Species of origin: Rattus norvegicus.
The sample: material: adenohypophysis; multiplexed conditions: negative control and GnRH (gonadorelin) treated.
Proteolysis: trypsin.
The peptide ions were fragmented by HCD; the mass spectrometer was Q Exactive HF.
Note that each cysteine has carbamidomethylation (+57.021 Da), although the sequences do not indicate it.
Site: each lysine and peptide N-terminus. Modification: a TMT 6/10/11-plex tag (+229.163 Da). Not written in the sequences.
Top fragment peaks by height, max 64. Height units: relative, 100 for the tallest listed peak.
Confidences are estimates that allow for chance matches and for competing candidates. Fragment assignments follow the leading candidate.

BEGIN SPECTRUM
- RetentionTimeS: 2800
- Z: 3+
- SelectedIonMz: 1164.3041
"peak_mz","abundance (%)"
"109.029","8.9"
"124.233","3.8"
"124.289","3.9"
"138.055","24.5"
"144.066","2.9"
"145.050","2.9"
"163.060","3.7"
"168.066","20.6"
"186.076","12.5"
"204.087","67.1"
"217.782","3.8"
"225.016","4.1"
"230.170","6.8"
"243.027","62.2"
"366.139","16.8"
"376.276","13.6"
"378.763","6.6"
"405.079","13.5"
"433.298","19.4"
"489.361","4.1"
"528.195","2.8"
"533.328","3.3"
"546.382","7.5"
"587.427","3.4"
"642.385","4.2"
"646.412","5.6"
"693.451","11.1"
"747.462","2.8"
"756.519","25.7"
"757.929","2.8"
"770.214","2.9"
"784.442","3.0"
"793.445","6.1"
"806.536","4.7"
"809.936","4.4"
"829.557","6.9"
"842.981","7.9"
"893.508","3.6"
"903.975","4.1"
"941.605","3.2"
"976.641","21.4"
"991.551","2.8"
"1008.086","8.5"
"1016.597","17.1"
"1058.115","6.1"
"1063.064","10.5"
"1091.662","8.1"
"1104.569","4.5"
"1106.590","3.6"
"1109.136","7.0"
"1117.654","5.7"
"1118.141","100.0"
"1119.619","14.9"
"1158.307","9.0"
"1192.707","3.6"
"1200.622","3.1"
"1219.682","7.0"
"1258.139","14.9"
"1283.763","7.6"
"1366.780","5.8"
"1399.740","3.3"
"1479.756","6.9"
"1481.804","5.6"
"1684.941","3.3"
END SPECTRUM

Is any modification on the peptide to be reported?
Yes, it is modified: deamidation on N20.

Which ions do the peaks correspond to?
376.276 [y1 +K] | 489.361 [y2 +I] | 693.451 [y4 +GF] | 806.536 [y5 +I] | 976.641 [y7 +GL] | 1091.662 [y8 +N(deam)] | 1192.707 [y9 +T] | 1366.780 [y11 +SS] | 1481.804 [y12 +D] | 809.936 [y13^2 +H] | 903.975 [y15^2 +TS] | 1104.569 [y20^2] | 587.427 [b1 +K] | 829.557 [b3 +IE] | 1283.763 [b7] | 642.385 [b7^2] | 757.929 [b10^2 +GSS] | 793.445 [b11^2 +A] | 1684.941 [b12 +V] | 842.981 [b12^2] | 893.508 [b13^2 +T] | 1063.064 [b16^2 +SHD] | 1106.590 [b17^2 +S] | 1200.622 [b19^2 +ST] | 1258.139 [b20^2 +N(deam)] | 1399.740 [b23^2 +GLI] | 784.442 [b11-H2O^2] | 1158.307 [precursor-H2O^3] | 230.170 [cleaved tag]

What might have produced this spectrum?
KIEPELDGSSAVTSHDSSTN(deam)GLIGFIK
Est. probability: 98%

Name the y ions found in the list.
y1, y2, y4, y5, y7, y8, y9, y11, y12, y13, y15 and y20.

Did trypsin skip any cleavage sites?
1: after K1.

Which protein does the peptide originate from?
Glucose-6-phosphate isomerase (Gpi, Q6P6V0), residues 524 to 550.